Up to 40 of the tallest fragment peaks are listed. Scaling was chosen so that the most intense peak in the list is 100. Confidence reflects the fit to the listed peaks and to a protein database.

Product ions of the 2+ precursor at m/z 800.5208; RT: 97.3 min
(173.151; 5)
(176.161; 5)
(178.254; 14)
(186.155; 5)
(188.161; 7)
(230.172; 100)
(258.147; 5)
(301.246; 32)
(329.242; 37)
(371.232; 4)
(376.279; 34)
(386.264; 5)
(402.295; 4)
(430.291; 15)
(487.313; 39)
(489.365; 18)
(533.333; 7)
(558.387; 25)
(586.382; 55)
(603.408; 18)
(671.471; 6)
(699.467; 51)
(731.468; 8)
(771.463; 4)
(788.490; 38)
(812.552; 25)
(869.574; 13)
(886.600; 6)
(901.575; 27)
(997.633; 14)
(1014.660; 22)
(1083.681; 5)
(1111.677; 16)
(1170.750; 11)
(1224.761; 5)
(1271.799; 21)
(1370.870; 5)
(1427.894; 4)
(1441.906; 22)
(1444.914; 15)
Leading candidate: [+229.1629]-VTGVLLGQNLK[+229.1629], very strong
Modifications: a TMT 6/10/11-plex tag on the N-terminus and a TMT 6/10/11-plex tag on K11; Theoretical neutral mass: 1599.0125 Da; Mass error: +9.1 ppm; Intensity explained: 87%; Taxon: Desulfitobacterium hafniense
Assigned peaks: y1 (376.28), y2 (489.37), y3 (603.41), y4 (731.47), y5 (788.49), y6 (901.58), y7 (1014.66), y9 (1170.75), y10 (1271.80), b1 (329.24), b2 (430.29), b3 (487.31), b4 (586.38), b5 (699.47), b6 (812.55), b7 (869.57), b8 (997.63), b9 (1111.68), b10 (1224.76), y5-NH3 (771.46), a1 (301.25), a2 (402.30), a4 (558.39), a5 (671.47), a9 (1083.68), internal TGV (258.15), internal TGVL (371.23), intact tag (230.17)

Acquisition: This sample is of Desulfitobacterium hafniense DCB-2 origin. Digestion protease: trypsin. Acquired on Orbitrap Fusion Lumos with HCD.